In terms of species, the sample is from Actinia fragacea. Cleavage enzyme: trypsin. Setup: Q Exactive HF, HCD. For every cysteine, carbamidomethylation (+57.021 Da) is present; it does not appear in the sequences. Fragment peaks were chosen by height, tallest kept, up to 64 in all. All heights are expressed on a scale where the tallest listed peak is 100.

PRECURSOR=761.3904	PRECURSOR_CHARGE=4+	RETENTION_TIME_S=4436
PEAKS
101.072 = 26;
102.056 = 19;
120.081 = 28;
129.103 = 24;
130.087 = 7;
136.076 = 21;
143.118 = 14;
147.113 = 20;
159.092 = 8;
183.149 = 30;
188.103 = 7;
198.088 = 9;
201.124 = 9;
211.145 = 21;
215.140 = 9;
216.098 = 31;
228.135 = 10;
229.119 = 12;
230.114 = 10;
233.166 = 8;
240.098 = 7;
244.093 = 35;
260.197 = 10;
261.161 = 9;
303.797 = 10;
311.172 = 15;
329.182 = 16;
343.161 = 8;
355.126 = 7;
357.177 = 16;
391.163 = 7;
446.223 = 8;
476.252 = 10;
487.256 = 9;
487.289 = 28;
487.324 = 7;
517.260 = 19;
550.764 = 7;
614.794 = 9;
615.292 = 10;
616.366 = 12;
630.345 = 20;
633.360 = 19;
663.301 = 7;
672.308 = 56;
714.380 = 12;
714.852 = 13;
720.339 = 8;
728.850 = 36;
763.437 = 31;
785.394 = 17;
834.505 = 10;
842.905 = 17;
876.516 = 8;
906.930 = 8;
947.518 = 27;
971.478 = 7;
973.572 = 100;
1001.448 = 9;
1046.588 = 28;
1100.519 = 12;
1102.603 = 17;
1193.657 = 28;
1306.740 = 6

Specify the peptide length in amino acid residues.
The peptide has 25 residues.

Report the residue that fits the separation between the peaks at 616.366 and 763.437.
The gap comes to 147.071. The residue that fits is phenylalanine (F), residue mass 147.068.

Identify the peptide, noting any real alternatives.
KQKEDNEEVQDLIDQQEPIFENLLK (confident, 99%)

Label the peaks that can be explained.
147.113 -> y1, 260.197 -> y2, 487.324 -> y4, 616.366 -> y5, 763.437 -> y6, 876.516 -> y7, 973.572 -> y8, 487.289 -> y8++, 1001.448 -> b8, 1100.519 -> b9, 550.764 -> b9++, 614.794 -> b10++, 672.308 -> b11++, 728.850 -> b12++, 785.394 -> b13++, 842.905 -> b14++, 906.930 -> b15++, 129.103 -> y1-H2O, 130.087 -> y1-NH3, 663.301 -> b11-H2O++, 720.339 -> b12-NH3++, 183.149 -> internal PI-CO, 201.124 -> internal EV-CO, 211.145 -> internal PI, 216.098 -> internal NE-CO, 228.135 -> internal VQ, 229.119 -> internal EV, 233.166 -> internal IF-CO, 244.093 -> internal NE, 261.161 -> internal IF, 343.161 -> internal VQD, 357.177 -> internal EVQ, 391.163 -> internal FEN, 487.256 -> internal EPIF, 714.380 -> internal PIFENL, 101.072 -> immonium Q, 102.056 -> immonium E, 120.081 -> immonium F, 615.292 -> b10++ iso1

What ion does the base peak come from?
The peak at m/z 973.572 is y8: the last 8 residues (PIFENLLK), charge 1+.